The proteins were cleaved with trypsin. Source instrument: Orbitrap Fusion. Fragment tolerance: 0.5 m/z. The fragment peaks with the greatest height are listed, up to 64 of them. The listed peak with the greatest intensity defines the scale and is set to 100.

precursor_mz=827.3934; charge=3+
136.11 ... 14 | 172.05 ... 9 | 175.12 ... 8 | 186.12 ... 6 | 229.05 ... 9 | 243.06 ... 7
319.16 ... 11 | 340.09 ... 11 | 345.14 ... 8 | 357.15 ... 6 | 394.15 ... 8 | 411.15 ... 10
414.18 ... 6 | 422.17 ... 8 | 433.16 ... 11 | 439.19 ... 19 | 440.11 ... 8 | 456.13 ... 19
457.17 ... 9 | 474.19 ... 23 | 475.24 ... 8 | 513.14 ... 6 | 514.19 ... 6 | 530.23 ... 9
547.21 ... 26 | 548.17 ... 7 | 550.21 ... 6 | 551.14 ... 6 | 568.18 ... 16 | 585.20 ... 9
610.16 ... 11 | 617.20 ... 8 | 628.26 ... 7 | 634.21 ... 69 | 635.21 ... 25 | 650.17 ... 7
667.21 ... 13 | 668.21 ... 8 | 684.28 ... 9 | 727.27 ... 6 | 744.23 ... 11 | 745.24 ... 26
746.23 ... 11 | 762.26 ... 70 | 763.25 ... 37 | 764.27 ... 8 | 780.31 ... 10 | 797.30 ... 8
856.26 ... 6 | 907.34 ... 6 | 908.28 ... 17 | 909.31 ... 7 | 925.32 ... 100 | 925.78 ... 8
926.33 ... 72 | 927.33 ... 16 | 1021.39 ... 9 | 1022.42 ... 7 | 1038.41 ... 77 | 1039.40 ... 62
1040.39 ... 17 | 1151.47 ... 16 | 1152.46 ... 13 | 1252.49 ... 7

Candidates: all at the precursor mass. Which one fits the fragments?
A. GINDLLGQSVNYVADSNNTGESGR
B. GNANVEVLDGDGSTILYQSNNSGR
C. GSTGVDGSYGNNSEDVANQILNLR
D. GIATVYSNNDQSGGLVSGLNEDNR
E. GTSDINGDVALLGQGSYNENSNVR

Select B (GNANVEVLDGDGSTILYQSNNSGR). Matched b and y ions: 3 for A, 17 for B, 3 for C, 1 for D and 4 for E.

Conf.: confident
Explained peaks: 175.12 = y1+, 319.16 = y3+, 433.16 = y4+, 547.21 = y5+, 634.21 = y6+, 762.26 = y7+, 925.32 = y8+, 1038.41 = y9+, 1151.47 = y10+, 1252.49 = y11+, 172.05 = b2+, 243.06 = b3+, 357.15 = b4+, 456.13 = b5+, 585.20 = b6+, 684.28 = b7+, 797.30 = b8+, 530.23 = y5-NH3+, 617.20 = y6-NH3+, 744.23 = y7-H2O+, 745.24 = y7-NH3+, 907.34 = y8-H2O+, 908.28 = y8-NH3+, 1021.39 = y9-NH3+, 340.09 = b4-NH3+, 439.19 = b5-NH3+, 568.18 = b6-NH3+, 667.21 = b7-NH3+, 780.31 = b8-NH3+, 136.11 = imm Y, 548.17 = y5+ isotope, 635.21 = y6+ isotope, 746.23 = y7-NH3+ isotope, 763.25 = y7+ isotope, 909.31 = y8-NH3+ isotope, 1022.42 = y9-NH3+ isotope, 1039.40 = y9+ isotope, 1152.46 = y10+ isotope